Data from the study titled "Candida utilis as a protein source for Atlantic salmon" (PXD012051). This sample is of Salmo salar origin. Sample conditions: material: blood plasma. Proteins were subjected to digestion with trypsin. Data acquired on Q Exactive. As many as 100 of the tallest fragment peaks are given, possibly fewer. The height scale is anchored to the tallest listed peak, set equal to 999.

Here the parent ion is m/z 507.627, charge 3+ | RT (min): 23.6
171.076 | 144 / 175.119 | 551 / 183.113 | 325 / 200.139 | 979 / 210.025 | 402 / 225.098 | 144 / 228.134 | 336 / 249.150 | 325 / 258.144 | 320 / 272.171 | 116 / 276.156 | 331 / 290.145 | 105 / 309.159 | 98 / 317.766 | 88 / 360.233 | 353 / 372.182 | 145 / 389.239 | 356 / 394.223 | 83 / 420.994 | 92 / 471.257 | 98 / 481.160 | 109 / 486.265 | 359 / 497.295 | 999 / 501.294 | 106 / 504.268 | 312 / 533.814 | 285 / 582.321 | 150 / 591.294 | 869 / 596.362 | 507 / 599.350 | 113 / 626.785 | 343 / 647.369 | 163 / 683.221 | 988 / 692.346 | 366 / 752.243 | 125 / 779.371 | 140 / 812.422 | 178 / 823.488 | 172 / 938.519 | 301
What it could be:
  NLLNKDNIVHGKR | 0.99
Modifications: none; Calculated monoisotopic mass: 1519.8583 Da; Share of listed intensity explained: 46%; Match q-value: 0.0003; Neutral mass: 1519.859 Da
Annotated peaks: y1+ +R (175.119) | y3+ +GK (360.233) | y4+ +H (497.295) | y4++ (249.150) | y5+ +V (596.362) | y7+ +NI (823.488) | y8+ +D (938.519) | y9++ +K (533.814) | y10+++ +N (394.223) | y11++ +L (647.369) | b2+ +NL (228.134) | b7+ (812.422) | y10-NH3++ (582.321) | a2+ (200.139) | int LNKD (471.257)